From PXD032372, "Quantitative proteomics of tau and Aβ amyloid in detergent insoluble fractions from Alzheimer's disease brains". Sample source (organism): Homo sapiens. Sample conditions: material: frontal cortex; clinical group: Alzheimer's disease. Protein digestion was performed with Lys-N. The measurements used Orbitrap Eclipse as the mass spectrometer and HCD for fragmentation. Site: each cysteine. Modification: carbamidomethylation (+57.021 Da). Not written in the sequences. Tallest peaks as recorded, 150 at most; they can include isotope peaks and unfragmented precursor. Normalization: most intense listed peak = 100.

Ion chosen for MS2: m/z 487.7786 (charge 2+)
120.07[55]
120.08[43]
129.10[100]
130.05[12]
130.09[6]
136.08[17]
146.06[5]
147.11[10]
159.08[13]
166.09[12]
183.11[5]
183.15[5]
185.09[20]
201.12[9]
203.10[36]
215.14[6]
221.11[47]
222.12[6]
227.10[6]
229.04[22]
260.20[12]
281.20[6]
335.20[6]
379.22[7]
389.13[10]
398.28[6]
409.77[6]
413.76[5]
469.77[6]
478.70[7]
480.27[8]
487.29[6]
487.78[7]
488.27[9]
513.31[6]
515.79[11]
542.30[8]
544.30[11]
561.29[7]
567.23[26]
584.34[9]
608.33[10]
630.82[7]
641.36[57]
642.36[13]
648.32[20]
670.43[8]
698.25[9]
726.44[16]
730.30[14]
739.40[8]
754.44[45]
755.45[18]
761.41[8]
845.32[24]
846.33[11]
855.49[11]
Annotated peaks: y_1 +T = 120.07; y_2 +T = 221.11; b_4 = 398.28; b_6 +DA = 584.34; b_7 +G = 641.36; b_8 +I = 754.44; b_9 +T = 855.49; y_2-H2O = 203.10; b_2-NH3 = 183.11; b_3-H2O = 281.20; p 2+ = 487.78; y_2 13C = 222.12; b_7 13C = 642.36; b_8 13C = 755.45
Sequence: KAVVDAGITT, probability 0.99
Modifications: none; Share of listed intensity explained: 36%; Cleavages seen: 5 of 9; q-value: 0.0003; Protein: Protein PALS2 (PALS2, Q9NZW5); Protein's organism: Homo sapiens; Order not fixed by the main ion series: K1-V4, D5-A6